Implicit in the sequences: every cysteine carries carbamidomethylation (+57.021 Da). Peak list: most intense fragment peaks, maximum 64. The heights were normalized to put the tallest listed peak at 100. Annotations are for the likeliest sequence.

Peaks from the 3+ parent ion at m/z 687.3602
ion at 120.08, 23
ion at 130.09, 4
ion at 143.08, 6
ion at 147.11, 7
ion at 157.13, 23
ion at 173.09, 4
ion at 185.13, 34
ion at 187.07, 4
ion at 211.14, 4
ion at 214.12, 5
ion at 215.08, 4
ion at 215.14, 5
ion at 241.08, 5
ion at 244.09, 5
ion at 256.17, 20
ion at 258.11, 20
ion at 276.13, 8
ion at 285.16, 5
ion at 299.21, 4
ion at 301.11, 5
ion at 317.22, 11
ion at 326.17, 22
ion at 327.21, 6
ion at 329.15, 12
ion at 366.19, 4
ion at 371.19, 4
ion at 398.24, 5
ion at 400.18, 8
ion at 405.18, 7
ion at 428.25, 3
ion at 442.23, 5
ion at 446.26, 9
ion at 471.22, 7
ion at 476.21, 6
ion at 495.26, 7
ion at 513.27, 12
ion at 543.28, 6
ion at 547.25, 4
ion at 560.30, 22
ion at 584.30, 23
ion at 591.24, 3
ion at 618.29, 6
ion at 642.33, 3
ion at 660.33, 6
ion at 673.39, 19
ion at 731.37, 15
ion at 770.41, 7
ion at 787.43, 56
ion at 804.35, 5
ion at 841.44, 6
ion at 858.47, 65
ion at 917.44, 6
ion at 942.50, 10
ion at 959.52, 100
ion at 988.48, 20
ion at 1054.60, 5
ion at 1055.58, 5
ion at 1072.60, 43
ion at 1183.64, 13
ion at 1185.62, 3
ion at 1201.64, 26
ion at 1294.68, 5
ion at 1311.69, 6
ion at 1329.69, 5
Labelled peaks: y1 +K at 147.11 | y3 +GI at 317.22 | y4 +E at 446.26 | y5 +N at 560.30 | y6 +L at 673.39 | y7 +N at 787.43 | y8 +A at 858.47 | y9 +T at 959.52 | y10 +L at 1072.60 | y11 +E at 1201.64 | y12 +Q at 1329.69 | b2 +LA at 185.13 | b3 +A at 256.17 | b5 +AA at 398.24 | b6 +D at 513.27 | b7 +A at 584.30 | b8 +F at 731.37 | b10 +QE at 988.48 | y1-NH3 at 130.09 | y3-H2O at 299.21 | y4-H2O at 428.25 | y5-NH3 at 543.28 | y7-NH3 at 770.41 | y8-NH3 at 841.44 | y9-NH3 at 942.50 | y10-NH3 at 1055.58 | y11-H2O at 1183.64 | y12-H2O at 1311.69 | b6-H2O at 495.26 | a2 at 157.13 | internal AA at 143.08 | internal TA at 173.09 | internal AD at 187.07 | internal AAA at 214.12 | internal LT at 215.14 | internal NE at 244.09 | internal QE at 258.11 | internal FQ at 276.13 | internal AAAA at 285.16 | internal NEG at 301.11 | internal AAAD at 329.15 | internal QEL at 371.19 | internal FQE at 405.18 | internal NLNE at 471.22 | internal AFQE at 476.21 | imm. F at 120.08
Likeliest peptide: LAAAADAFQELTANLNEGIK
Probability correct: 99%
Other contenders: none in contention
Modifications: none; Formula: C90H146N24O31; Error: +0.1 ppm; Matched intensity: 87%; Cleavages seen: 16 of 19; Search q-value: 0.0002

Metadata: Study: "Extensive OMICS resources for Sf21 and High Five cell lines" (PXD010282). Organisms in this study: Spodoptera frugiperda and Trichoplusia ni. The sample: strain: High Five; material: cells; extract: tryptic peptides, high pH reversed-phase prefractionated; method: MaxQuant Andromeda peak list, HCD FTMS. Digested with trypsin. Where isotope peaks gave a fragment's charge, it was converted to its singly charged m/z.